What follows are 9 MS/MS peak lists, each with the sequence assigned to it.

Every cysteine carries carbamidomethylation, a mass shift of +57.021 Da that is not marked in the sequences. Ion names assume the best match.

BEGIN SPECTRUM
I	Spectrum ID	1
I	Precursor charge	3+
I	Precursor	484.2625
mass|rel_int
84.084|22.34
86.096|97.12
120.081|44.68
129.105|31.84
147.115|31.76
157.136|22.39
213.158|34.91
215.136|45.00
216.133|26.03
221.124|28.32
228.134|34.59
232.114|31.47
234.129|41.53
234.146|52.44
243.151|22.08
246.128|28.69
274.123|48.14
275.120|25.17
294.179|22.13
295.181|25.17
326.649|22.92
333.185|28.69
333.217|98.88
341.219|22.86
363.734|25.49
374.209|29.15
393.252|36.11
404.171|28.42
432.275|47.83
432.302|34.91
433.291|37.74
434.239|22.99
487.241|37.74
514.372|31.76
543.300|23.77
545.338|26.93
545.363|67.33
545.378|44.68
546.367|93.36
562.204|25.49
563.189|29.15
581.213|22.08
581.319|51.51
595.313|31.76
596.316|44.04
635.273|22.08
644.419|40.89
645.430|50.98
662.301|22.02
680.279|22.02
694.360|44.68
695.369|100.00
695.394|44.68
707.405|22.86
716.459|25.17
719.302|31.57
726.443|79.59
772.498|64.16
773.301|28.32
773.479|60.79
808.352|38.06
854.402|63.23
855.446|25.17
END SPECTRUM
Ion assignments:
m/z 147.115: y_1
m/z 234.146: y_2
m/z 333.217: y_3
m/z 432.275: y_4
m/z 545.363: y_5
m/z 772.498: y_8
m/z 216.133: y_2-H2O
m/z 562.204: b_5-H2O
m/z 563.189: b_5-NH3
m/z 228.134: int VGA
m/z 341.219: int GAVL
m/z 86.096: immonium L/I
m/z 120.081: immonium F
Proposed sequence: TFNCGVGAVLVVSK, 90%

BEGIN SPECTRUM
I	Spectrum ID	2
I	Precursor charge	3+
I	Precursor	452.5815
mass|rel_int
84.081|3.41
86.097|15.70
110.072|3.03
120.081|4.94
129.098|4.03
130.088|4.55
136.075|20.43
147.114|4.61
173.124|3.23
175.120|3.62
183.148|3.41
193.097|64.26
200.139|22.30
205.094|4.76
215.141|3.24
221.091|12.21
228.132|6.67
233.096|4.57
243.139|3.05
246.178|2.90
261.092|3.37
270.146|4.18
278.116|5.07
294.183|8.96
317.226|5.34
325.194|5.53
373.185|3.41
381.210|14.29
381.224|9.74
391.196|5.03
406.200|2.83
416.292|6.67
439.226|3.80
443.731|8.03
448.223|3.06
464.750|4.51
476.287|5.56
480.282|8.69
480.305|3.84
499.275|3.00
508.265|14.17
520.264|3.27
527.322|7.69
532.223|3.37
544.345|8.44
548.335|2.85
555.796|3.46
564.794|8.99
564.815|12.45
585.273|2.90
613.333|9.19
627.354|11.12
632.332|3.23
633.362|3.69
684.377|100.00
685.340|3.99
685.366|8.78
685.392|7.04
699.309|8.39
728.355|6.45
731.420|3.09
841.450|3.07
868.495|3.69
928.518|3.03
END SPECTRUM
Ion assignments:
m/z 147.114: y_1
m/z 246.178: y_2
m/z 317.226: y_3
m/z 416.292: y_4
m/z 544.345: y_5
m/z 548.335: y_10++
m/z 261.092: b_2
m/z 585.273: b_5
m/z 699.309: b_6
m/z 130.088: y_1-NH3
m/z 200.139: y_4-NH3++
m/z 527.322: y_5-NH3
m/z 868.495: y_8-NH3
m/z 233.096: a_2
m/z 84.081: immonium K-NH3
m/z 86.097: immonium L/I
Proposed sequence: MEPLNNLQVAVK, 90%

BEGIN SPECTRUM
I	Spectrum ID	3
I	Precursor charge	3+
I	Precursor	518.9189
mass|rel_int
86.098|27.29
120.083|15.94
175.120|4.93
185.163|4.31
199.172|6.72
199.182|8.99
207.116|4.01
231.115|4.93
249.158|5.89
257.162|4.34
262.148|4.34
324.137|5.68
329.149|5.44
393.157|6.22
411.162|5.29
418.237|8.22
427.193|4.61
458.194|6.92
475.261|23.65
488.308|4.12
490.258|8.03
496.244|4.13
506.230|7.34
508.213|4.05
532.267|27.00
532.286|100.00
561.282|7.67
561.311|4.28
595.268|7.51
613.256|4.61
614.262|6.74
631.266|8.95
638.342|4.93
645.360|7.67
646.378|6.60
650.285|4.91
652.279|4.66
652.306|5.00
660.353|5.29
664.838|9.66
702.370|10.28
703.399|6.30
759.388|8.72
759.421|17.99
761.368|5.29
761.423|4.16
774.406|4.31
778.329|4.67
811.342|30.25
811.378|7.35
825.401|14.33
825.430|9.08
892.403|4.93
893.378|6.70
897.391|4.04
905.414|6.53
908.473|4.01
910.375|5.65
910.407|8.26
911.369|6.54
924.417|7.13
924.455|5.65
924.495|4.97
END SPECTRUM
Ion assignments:
m/z 175.120: y_1
m/z 418.237: y_4
m/z 475.261: y_5
m/z 532.286: y_6
m/z 645.360: y_7
m/z 759.421: y_9
m/z 910.375: b_10
m/z 257.162: y_2-NH3
m/z 532.267: y_12-NH3++
m/z 458.194: b_5-NH3
m/z 631.266: b_7-H2O
m/z 778.329: b_8-H2O
m/z 893.378: b_10-NH3
m/z 86.098: immonium L/I
m/z 120.083: immonium F
Proposed sequence: QSSATSSFGGLGGGSVR, 90%

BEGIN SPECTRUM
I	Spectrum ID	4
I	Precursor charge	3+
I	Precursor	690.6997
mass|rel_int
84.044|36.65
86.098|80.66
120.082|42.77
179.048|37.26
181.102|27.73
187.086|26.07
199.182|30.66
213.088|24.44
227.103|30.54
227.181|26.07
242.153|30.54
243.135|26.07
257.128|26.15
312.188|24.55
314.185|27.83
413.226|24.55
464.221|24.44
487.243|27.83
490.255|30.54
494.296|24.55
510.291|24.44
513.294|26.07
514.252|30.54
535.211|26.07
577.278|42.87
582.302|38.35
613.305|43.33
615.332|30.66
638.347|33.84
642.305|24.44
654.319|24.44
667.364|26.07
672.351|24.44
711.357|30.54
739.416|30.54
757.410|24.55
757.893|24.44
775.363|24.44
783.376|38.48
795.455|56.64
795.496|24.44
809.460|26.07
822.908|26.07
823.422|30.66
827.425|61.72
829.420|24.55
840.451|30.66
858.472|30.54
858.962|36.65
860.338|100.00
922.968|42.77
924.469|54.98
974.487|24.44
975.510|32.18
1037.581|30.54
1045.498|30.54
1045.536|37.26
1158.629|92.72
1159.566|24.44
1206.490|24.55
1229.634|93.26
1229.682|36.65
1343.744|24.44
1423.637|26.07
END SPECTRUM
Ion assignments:
m/z 577.278: y_4
m/z 827.425: y_6
m/z 974.487: y_7
m/z 1045.536: y_8
m/z 1158.629: y_9
m/z 1229.634: y_10
m/z 615.332: y_10++
m/z 757.410: y_13++
m/z 822.908: y_14++
m/z 227.181: b_2
m/z 672.351: y_5-H2O
m/z 514.252: y_8-H2O++
m/z 711.357: b_7-NH3
m/z 795.455: b_15-NH3++
m/z 199.182: a_2
m/z 84.044: immonium E-H2O
m/z 86.098: immonium L/I
m/z 120.082: immonium F
Proposed sequence: ILQAMGNIALAFHLLCER, 90%

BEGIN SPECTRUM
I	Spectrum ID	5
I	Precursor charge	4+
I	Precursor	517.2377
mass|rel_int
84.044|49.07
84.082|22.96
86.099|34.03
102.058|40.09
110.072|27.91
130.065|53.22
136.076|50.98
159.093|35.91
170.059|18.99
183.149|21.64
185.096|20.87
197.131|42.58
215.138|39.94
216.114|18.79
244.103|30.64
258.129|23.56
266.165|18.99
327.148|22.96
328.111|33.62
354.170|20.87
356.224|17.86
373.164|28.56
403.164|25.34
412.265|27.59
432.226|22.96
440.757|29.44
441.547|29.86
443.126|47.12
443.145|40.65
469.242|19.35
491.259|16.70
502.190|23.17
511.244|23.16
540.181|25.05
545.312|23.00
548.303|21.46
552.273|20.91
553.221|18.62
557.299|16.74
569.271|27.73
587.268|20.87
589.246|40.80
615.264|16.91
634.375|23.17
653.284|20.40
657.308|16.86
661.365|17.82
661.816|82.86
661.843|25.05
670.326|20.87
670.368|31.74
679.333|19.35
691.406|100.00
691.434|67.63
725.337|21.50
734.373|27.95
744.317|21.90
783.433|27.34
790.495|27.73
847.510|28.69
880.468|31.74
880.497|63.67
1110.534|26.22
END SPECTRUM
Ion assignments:
m/z 412.265: y_3
m/z 783.433: y_6
m/z 880.497: y_7
m/z 1110.534: y_9
m/z 661.816: y_11++
m/z 441.547: y_11+++
m/z 744.317: b_6
m/z 432.226: y_7-NH3++
m/z 354.170: b_3-H2O
m/z 215.138: a_2
m/z 328.111: int PDD
m/z 502.190: int EGWE
m/z 84.044: immonium E-H2O
m/z 86.099: immonium L/I
m/z 110.072: immonium H
m/z 159.093: immonium W
Proposed sequence: ELEGWEPDDDPIEEHKK, 90%

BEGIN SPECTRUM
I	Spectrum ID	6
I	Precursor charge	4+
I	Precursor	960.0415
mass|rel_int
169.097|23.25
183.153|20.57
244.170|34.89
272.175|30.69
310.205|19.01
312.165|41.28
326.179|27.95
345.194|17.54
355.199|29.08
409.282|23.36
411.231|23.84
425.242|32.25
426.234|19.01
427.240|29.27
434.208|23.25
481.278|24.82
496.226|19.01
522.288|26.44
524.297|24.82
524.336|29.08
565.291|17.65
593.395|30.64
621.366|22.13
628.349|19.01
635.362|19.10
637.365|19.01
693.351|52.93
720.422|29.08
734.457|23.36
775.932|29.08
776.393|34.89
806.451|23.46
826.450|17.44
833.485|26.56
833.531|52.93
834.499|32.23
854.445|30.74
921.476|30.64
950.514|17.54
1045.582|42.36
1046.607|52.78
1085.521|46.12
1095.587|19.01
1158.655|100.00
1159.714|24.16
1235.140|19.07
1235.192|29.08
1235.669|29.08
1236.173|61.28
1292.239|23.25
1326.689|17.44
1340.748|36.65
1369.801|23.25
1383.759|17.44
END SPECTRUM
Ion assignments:
m/z 244.170: y_2
m/z 693.351: y_6
m/z 806.451: y_7
m/z 1235.192: y_22++
m/z 411.231: b_4
m/z 621.366: b_6
m/z 720.422: b_7
m/z 833.531: b_8
m/z 1045.582: b_10
m/z 1158.655: b_11
m/z 355.199: y_3-NH3
m/z 409.282: int VLPV
m/z 425.242: int PDVL
m/z 481.278: int PAIQA
m/z 637.365: int PLPSLE
Proposed sequence: VPDVLPVLPDLPLPAIQANYRPLPSLELISSFQPK, 90%

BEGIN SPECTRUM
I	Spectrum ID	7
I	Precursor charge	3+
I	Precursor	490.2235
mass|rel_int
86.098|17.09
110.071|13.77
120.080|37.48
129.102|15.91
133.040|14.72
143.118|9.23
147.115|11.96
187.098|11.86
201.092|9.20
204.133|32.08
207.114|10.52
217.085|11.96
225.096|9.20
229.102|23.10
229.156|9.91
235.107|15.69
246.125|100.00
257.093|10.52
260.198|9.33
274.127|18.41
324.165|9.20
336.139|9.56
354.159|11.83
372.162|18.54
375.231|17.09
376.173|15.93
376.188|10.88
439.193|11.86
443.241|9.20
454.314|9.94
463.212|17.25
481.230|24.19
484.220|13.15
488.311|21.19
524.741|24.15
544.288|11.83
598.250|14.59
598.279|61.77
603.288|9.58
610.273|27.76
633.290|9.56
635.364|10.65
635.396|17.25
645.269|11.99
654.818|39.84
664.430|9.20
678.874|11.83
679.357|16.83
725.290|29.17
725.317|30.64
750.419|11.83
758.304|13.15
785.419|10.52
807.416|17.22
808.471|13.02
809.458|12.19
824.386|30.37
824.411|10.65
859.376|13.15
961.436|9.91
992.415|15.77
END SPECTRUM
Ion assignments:
m/z 147.115: y_1
m/z 204.133: y_2
m/z 376.188: y_4
m/z 463.212: y_5
m/z 610.273: y_6
m/z 725.317: y_7
m/z 824.386: y_8
m/z 961.436: y_9
m/z 481.230: y_9++
m/z 524.741: y_10++
m/z 598.279: y_11++
m/z 654.818: y_12++
m/z 274.127: b_2
m/z 645.269: b_5
m/z 859.376: b_7
m/z 129.102: y_1-H2O
m/z 354.159: y_7-H2O++
m/z 246.125: a_2
m/z 484.220: prec-H2O+++
m/z 207.114: int FS-CO
m/z 235.107: int FS
m/z 439.193: int SHVD
m/z 86.098: immonium L/I
m/z 110.071: immonium H
m/z 120.080: immonium F
Proposed sequence: CLFSHVDFSGDGK, 99%

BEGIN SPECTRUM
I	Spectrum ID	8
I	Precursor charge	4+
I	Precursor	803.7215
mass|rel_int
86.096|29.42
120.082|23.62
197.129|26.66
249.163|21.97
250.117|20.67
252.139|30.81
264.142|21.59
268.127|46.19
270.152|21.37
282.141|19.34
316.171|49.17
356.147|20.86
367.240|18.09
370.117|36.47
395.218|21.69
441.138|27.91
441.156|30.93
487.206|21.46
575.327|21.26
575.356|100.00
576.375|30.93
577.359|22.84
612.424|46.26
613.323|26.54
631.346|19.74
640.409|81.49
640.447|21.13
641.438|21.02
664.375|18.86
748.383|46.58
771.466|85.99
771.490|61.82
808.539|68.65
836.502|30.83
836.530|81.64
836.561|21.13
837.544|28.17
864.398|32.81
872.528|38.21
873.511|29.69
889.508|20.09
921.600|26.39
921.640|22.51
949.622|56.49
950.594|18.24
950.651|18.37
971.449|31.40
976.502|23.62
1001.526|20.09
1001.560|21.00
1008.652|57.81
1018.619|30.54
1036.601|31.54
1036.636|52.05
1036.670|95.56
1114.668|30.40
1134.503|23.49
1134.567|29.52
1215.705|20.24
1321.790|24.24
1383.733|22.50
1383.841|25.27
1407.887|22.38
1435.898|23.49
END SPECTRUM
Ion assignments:
m/z 575.356: y_5
m/z 771.466: y_7
m/z 872.528: y_8
m/z 1001.560: y_9
m/z 1114.668: y_10
m/z 1215.705: y_11
m/z 889.508: y_17++
m/z 640.409: b_6
m/z 836.530: b_8
m/z 949.622: b_9
m/z 1036.636: b_10
m/z 1321.790: b_13
m/z 612.424: a_6
m/z 808.539: a_8
m/z 1008.652: a_10
m/z 613.323: int PATLET
m/z 86.096: immonium L/I
m/z 120.082: immonium F
Proposed sequence: RLGSLLPVLSPTSLPSPLPATLETPVPAFLK, 90%

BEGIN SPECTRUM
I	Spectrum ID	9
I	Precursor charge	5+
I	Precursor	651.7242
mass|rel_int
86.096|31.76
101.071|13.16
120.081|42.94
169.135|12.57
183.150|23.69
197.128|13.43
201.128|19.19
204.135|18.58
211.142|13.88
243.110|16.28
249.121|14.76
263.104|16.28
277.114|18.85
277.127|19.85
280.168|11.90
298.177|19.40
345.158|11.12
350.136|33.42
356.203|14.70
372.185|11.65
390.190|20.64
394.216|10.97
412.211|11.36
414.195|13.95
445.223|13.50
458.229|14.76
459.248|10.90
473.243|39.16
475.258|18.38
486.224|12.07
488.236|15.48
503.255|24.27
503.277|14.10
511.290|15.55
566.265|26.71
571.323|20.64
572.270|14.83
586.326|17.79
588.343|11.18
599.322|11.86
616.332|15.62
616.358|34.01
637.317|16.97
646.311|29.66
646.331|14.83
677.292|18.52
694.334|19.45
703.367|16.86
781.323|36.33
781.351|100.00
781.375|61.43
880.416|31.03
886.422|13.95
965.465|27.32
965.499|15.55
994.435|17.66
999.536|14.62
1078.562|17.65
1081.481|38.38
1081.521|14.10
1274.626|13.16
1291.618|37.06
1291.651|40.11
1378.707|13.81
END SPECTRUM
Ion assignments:
m/z 204.135: y_2
m/z 566.265: y_5
m/z 781.351: y_7
m/z 880.416: y_8
m/z 1081.481: y_10
m/z 1291.618: y_12
m/z 646.311: y_12++
m/z 503.255: b_5
m/z 616.358: b_6
m/z 703.367: b_7
m/z 965.465: b_9
m/z 1078.562: b_10
m/z 677.292: y_6-NH3
m/z 1274.626: y_12-NH3
m/z 637.317: y_12-H2O++
m/z 694.334: y_13-NH3++
m/z 486.224: b_5-NH3
m/z 599.322: b_6-NH3
m/z 588.343: a_6
m/z 298.177: int PLS
m/z 350.136: int SFD
m/z 414.195: int IGDQ
m/z 86.096: immonium L/I
m/z 101.071: immonium Q
m/z 120.081: immonium F
Proposed sequence: FGGQLLSFDIGDQPVFEIPLSNVSQCTTGK, 90%

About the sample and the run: This one is from Homo sapiens. Tryptic peptides from 4 µg cell lysate, injected onto 2 m monolithic silica C18 capillary column (100 µm i.d.), 8 h gradient at 500 nL/min, TripleTOF 5600. The digesting enzyme was trypsin. Instrument of acquisition: TripleTOF 5600.